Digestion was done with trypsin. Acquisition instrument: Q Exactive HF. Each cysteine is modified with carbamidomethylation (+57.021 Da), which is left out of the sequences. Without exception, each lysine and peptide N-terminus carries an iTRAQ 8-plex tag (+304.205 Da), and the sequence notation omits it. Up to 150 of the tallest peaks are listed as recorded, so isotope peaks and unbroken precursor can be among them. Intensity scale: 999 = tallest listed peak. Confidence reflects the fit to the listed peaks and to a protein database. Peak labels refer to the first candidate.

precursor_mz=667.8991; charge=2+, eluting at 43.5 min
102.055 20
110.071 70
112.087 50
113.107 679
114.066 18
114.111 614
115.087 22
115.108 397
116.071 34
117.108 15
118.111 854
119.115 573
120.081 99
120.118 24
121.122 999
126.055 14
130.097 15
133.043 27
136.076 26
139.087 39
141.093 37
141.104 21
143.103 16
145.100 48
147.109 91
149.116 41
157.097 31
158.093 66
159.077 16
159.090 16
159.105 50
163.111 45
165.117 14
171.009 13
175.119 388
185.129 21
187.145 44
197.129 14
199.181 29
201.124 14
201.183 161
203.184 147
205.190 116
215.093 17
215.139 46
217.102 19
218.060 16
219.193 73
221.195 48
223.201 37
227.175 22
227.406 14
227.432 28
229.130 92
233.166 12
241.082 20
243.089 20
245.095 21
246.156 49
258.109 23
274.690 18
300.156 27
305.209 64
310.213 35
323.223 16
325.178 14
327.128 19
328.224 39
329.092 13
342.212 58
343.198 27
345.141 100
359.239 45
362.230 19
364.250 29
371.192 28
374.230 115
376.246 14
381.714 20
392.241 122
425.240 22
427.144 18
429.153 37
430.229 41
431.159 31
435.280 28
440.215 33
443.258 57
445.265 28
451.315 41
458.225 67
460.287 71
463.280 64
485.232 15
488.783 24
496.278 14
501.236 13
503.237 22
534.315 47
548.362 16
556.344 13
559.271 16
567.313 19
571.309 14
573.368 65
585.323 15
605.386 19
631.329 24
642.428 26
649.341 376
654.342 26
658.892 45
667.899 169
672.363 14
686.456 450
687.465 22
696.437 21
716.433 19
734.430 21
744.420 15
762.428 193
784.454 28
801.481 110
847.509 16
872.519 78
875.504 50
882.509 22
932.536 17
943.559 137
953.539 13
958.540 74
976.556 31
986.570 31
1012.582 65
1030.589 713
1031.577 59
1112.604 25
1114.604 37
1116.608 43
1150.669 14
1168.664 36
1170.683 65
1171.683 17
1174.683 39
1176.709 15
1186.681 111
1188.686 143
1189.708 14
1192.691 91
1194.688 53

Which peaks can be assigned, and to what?
175.12 -> y(1), 246.16 -> y(2), 359.24 -> y(3), 460.29 -> y(4), 573.37 -> y(5), 686.46 -> y(6), 801.48 -> y(7), 872.52 -> y(8), 943.56 -> y(9), 392.24 -> b(1), 463.28 -> b(2), 534.32 -> b(3), 649.34 -> b(4), 762.43 -> b(5), 875.50 -> b(6), 976.56 -> b(7), 158.09 -> y(1)-17, 229.13 -> y(2)-17, 342.21 -> y(3)-17, 443.26 -> y(4)-17, 556.34 -> y(5)-17, 784.45 -> y(7)-17, 445.27 -> b(2)-18, 631.33 -> b(4)-18, 744.42 -> b(5)-18, 958.54 -> b(7)-18, 364.25 -> a(1), 435.28 -> a(2), 734.43 -> a(5), 658.89 -> parent-18(2+), 667.90 -> parent(2+), 185.13 -> internal LA, 187.15 -> internal IT-28, 197.13 -> internal IT-18, 199.18 -> internal II-28, 215.14 -> internal IT, 227.18 -> internal II, 258.11 -> internal AAD, 300.16 -> internal ADI, 310.21 -> internal IIT-18, 328.22 -> internal IIT, 371.19 -> internal AADI, 112.09 -> imm. R-17, 305.21 -> tag ion, 113.11 -> tag reporter, 114.11 -> tag reporter, 115.11 -> tag reporter, 117.11 -> tag reporter, 118.11 -> tag reporter, 119.12 -> tag reporter, 120.12 -> tag reporter, 121.12 -> tag reporter, 687.47 -> y(6) iso1

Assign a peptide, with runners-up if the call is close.
* SAADIITLAR (0.99)

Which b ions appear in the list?
b1, b2, b3, b4, b5, b6 and b7.

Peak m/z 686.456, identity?
It is y(6) at m/z 686.456: the last 6 residues (IITLAR), charge 1+.